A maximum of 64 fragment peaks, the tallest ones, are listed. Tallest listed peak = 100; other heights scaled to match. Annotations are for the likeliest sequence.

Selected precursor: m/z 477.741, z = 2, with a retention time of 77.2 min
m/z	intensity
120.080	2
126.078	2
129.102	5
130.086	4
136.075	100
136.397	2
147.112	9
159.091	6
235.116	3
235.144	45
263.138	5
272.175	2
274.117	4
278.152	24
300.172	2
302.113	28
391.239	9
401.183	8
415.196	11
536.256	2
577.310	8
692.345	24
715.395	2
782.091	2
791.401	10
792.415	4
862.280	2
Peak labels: 147.112 y1; 278.152 y2; 391.239 y3; 577.310 y4; 692.345 y5; 791.401 y6; 263.138 b2; 129.102 y1-18; 130.086 y1-17; 235.144 a2; 272.175 int. WI-28; 274.117 int. DW-28; 300.172 int. WI; 302.113 int. DW; 401.183 int. VDW; 415.196 int. DWI; 136.075 Y immonium; 159.091 W immonium
Peptide: YVDWIMK, very high
Mods: none; Chemical formula: C46H67N9O11S; Backbone bonds with an ion: 6 of 6; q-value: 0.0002; From protein: Complement C1s subcomponent (C1S, P09871); Observed mass: 953.467 Da; Termini: one end was not made by the enzyme

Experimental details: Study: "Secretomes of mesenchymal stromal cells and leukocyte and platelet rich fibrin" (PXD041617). Sample origin: Homo sapiens. Experimental condition: material: L-PRF conditioned medium; extract: conditioned medium, 3 kDa ultrafiltration. The peptides come from proteins digested with trypsin. Instrument used: LTQ Orbitrap Elite. Fragmentation used: HCD.